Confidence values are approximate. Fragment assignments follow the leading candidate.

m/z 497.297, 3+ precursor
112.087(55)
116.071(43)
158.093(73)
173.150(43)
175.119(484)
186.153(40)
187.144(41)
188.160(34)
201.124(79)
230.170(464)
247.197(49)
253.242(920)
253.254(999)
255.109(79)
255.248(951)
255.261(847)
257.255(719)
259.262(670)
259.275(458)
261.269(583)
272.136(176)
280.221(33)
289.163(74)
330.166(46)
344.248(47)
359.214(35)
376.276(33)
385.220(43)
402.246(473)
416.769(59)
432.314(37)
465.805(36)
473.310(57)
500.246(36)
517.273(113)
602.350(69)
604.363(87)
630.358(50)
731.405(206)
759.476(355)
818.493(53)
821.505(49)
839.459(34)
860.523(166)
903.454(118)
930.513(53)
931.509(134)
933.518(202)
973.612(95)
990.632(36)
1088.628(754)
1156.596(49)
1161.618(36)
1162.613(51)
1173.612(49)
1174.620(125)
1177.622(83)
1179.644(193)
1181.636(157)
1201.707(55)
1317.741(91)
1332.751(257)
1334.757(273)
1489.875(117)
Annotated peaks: 175.119 = y1 | 289.163 = y2 | 402.246 = y3 | 517.273 = y4 | 630.358 = y5 | 731.405 = y6 | 903.454 = y8 | 759.476 = b3 | 860.523 = b4 | 973.612 = b5 | 1088.628 = b6 | 158.093 = y1-NH3 | 272.136 = y2-NH3 | 385.220 = y3-NH3 | 500.246 = y4-NH3 | 1489.875 = parent | 330.166 = int(DTL) | 112.087 = immonium R-NH3 | 230.170 = cleaved tag
Best hit: (tmt)-K(tmt)GDTLDINR, probability 0.99
PTMs: a TMT 6/10/11-plex tag on the N-terminus and a TMT 6/10/11-plex tag on K1
Chemical formula: C58[13C]8H114N16[15N]2O20
Theoretical neutral mass: 1488.8666 Da
Explained intensity: 30%
Bonds covered: 7 of 8
From protein: Oligosaccharyltransferase complex subunit gamma (MGAL_10B039783, A0A8B6DQT8)
Position in protein: 150-158

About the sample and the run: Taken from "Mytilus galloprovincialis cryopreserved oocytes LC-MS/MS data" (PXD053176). organism=Mytilus galloprovincialis. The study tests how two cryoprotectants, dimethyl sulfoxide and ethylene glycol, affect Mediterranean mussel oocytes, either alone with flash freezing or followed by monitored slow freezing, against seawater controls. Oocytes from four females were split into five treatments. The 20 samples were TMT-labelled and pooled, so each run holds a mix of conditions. Proteolysis was carried out with trypsin. What were the spectra measured on? LTQ Orbitrap Elite.